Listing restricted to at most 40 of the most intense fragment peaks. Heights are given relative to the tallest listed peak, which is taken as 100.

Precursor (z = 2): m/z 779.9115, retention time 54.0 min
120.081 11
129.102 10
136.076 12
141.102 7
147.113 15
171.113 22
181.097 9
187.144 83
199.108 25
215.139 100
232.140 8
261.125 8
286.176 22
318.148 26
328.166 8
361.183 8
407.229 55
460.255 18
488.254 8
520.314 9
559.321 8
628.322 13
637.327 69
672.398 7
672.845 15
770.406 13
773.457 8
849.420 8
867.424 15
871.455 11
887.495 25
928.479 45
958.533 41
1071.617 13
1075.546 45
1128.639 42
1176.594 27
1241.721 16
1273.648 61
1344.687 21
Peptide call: TLAPTFGTSYLPYK (0.99)
Monoisotopic mass: 1557.8079 Da
Residues the ladder does not order: T1-L2, S9-Y10, P12-Y13
Annotated peaks:
m/z 120.08: immonium F
m/z 129.10: y1-H2O
m/z 136.08: immonium Y
m/z 147.11: y1
m/z 171.11: int(PT-CO)
m/z 181.10: int(PT-H2O)
m/z 187.14: a2
m/z 199.11: int(PT)
m/z 215.14: b2
m/z 261.13: int(PY)
m/z 286.18: b3
m/z 407.23: y3
m/z 520.31: y4
m/z 628.32: y11-H2O++
m/z 637.33: y11++
m/z 672.85: y12++
m/z 770.41: y6
m/z 871.46: y7
m/z 928.48: y8
m/z 1075.55: y9
m/z 1176.59: y10
m/z 1273.65: y11
m/z 1344.69: y12

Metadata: The sample derives from Scophthalmus maximus. Conditions of this sample: material: liver lipid droplets; time: 48 hours post-injection; treatment: PBS injection (control). Proteolysis was carried out with trypsin. The measurements used Q Exactive HF as the mass spectrometer and HCD for fragmentation.